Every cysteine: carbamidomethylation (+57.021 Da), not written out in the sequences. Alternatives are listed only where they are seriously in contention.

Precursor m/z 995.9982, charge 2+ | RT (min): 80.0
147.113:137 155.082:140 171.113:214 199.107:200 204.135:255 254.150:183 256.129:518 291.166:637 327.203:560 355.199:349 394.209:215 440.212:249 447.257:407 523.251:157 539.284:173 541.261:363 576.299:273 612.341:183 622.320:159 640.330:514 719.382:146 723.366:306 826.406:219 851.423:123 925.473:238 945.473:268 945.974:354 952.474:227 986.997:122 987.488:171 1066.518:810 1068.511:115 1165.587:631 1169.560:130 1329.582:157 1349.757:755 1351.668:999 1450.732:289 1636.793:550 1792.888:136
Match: TPGVGEVWVNTQFEGVSGK
Confidence: secure
Modifications: none | Formula: C89H135N23O29 | Explained intensity: 88% | Cleavages seen: 16 of 18 | Protein match: Copper oxidase (EHO51_20020, A0A3G8MDN6) | Position in protein: 224-242 | Residues the ladder does not order: G5-E6, G15-V16
Annotated peaks:
147.113 137 y1
155.082 140 int(PG)
171.113 214 a2
199.107 200 b2
204.135 255 y2
254.150 183 int(PGV)
256.129 518 b3
291.166 637 y3
327.203 560 a4
355.199 349 b4
394.209 215 b5-H2O
440.212 249 int(PGVGE)
447.257 407 y5
523.251 157 b6-H2O
539.284 173 int(PGVGEV)
541.261 363 b6
576.299 273 y6
612.341 183 unknown
622.320 159 b7-H2O
640.330 514 b7
719.382 146 unknown
723.366 306 y7
826.406 219 b8
851.423 123 y8
925.473 238 b9
945.473 268 y18^2
945.974 354 y18^2 isotope
952.474 227 y9
986.997 122 parent-H2O^2
987.488 171 parent-NH3^2
1066.518 810 y10
1068.511 115 unknown
1165.587 631 y11
1169.560 130 unknown
1329.582 157 unknown
1349.757 755 unknown
1351.668 999 y12
1450.732 289 y13
1636.793 550 y15
1792.888 136 y17

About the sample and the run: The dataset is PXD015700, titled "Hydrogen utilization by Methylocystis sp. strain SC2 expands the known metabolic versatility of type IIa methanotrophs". Sample origin: Methylocystis hydrogenophila. The sample: strain: SC2; material: cells. The sample was digested using trypsin. Instrument = Q Exactive.